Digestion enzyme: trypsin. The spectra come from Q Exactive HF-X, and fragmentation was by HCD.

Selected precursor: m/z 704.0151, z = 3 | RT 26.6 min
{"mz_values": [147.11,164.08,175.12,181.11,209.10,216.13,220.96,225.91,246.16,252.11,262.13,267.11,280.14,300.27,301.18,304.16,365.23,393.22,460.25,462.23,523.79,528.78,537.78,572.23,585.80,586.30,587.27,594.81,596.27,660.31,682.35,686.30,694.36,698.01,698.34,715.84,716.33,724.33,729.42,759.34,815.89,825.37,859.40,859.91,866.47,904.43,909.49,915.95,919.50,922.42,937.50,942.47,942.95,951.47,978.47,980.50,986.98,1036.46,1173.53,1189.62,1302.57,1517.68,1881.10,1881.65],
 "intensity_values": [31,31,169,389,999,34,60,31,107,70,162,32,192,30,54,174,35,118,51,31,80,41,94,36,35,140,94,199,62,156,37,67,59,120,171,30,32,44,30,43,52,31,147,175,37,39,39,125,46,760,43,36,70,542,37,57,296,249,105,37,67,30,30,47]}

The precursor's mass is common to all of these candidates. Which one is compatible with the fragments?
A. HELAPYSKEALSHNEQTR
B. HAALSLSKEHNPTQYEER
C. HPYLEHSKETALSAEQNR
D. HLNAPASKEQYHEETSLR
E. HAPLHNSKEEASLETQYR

B fits best.

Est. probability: 99%
Fragment matches:
  175.12 y1+
  181.11 a2+
  209.10 b2+
  216.13 SK internal
  252.11 HN internal
  262.13 b3-H2O+
  267.11 EH internal
  280.14 b3+
  304.16 y2+
  365.23 a4+
  393.22 b4+
  460.25 b9-H2O++
  528.78 b10-H2O++
  537.78 b10++
  585.80 b11-H2O++
  586.30 b11-NH3++
  587.27 y9++
  594.81 b11++
  596.27 y4+
  698.01 parent-H2O+++
  698.34 parent-NH3+++
  715.84 y11++
  724.33 y5+
  759.34 y12++
  815.89 y13++
  825.37 y6+
  859.40 y14++
  859.91 y14++ iso1
  915.95 y15++
  919.50 b9-H2O+
  922.42 y7+
  937.50 b9+
  942.47 y16-H2O++
  942.95 y16-NH3++
  951.47 y16++
  978.47 y17-NH3++
  986.98 y17++
  1036.46 y8+
  1173.53 y9+
  1302.57 y10+
  1517.68 y12+